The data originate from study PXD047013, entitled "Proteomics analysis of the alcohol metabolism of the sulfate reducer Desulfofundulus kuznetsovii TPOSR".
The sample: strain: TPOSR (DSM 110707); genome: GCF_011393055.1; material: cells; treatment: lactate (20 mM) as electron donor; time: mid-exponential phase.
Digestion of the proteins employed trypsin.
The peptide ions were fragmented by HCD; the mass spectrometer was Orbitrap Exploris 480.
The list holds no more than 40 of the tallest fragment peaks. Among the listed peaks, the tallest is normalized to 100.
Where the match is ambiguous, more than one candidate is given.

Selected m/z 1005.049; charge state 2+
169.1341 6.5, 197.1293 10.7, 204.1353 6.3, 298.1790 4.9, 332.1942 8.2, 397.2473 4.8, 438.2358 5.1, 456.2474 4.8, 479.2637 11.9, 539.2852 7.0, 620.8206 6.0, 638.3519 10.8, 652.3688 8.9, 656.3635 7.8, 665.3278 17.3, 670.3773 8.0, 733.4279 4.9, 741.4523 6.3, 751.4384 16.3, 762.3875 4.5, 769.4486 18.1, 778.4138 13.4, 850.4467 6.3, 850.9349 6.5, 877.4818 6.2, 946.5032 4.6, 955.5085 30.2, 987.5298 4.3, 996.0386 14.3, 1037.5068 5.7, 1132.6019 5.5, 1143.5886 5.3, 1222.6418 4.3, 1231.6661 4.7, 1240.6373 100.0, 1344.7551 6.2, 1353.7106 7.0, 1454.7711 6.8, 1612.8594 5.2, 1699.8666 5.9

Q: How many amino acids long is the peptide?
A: 20 residues long.

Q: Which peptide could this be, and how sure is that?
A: VPLSGTTIPHEVIGEFGAGK
How sure: high, 99%

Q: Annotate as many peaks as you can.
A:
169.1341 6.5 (a2), 197.1293 10.7 (b2), 204.1353 6.3 (y2), 298.1790 4.9 (int PLS), 332.1942 8.2 (y4), 397.2473 4.8 (b4), 438.2358 5.1 (?), 456.2474 4.8 (int PLSGT), 479.2637 11.9 (y5), 539.2852 7.0 (?), 620.8206 6.0 (y12^2+), 638.3519 10.8 (b7-18), 652.3688 8.9 (?), 656.3635 7.8 (b7), 665.3278 17.3 (y7), 670.3773 8.0 (?), 733.4279 4.9 (?), 741.4523 6.3 (a8), 751.4384 16.3 (b8-18), 762.3875 4.5 (?), 769.4486 18.1 (b8), 778.4138 13.4 (y8), 850.4467 6.3 (y17^2+), 850.9349 6.5 (?), 877.4818 6.2 (y9), 946.5032 4.6 (y19-18^2+), 955.5085 30.2 (y19^2+), 987.5298 4.3 (?), 996.0386 14.3 (prec-18^2+), 1037.5068 5.7 (?), 1132.6019 5.5 (b11), 1143.5886 5.3 (y11), 1222.6418 4.3 (?), 1231.6661 4.7 (b12), 1240.6373 100.0 (y12), 1344.7551 6.2 (b13), 1353.7106 7.0 (y13), 1454.7711 6.8 (y14), 1612.8594 5.2 (?), 1699.8666 5.9 (y17)

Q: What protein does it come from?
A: Small ribosomal subunit protein uS5 (rpsE, A0A6N7ILV8, Desulfofundulus thermobenzoicus), residues 74 to 93 (other genes whose proteins hold it: 1).

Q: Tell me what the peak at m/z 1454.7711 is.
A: The ion at m/z 1454.7711 is y14, corresponding to the last 14 residues (TIPHEVIGEFGAGK), charge 1+.

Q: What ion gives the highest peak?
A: The peak at m/z 1240.6373 belongs to y12, i.e. the last 12 residues (PHEVIGEFGAGK), charge 1+.

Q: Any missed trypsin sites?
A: The peptide contains none.